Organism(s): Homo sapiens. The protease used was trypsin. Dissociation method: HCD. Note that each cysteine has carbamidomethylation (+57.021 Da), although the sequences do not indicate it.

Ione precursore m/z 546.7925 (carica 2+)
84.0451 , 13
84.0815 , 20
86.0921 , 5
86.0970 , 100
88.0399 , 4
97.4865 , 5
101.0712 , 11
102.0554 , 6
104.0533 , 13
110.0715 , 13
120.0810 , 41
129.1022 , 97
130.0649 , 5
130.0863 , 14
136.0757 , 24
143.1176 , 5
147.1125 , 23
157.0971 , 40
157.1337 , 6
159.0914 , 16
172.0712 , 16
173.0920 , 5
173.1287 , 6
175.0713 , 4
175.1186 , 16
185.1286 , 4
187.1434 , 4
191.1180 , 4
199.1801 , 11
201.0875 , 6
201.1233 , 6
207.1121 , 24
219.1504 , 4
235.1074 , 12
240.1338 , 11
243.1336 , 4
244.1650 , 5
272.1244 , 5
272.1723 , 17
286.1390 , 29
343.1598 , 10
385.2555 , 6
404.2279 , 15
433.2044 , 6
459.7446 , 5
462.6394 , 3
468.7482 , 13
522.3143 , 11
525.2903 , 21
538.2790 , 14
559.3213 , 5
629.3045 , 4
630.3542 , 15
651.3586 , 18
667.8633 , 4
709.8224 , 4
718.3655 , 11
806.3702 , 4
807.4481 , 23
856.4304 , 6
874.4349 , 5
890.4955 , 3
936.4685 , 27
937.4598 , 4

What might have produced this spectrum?
[Carbamyl]-IEGVEHLPR, probability 99%

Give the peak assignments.
84.0451 (Imm-E-H2O), 86.0970 (Imm-L/I), 102.0554 (Imm-E), 110.0715 (Imm-H), 129.1022 (a1), 157.0971 (b1), 175.1186 (y1), 272.1723 (y2), 286.1390 (b2), 343.1598 (b3), 385.2555 (y3), 404.2279 (y7++), 468.7482 (y8++), 522.3143 (y4), 538.2790 (parent-NH3++), 651.3586 (y5), 807.4481 (y7)

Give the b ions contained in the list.
b1, b2 and b3.

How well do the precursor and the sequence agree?
The calculated value is m/z 546.7935, and the resulting error is -1.7 ppm.

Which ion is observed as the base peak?
The peak at m/z 86.0970 is assigned to Imm-L/I, which represents the immonium ion of leucine or isoleucine.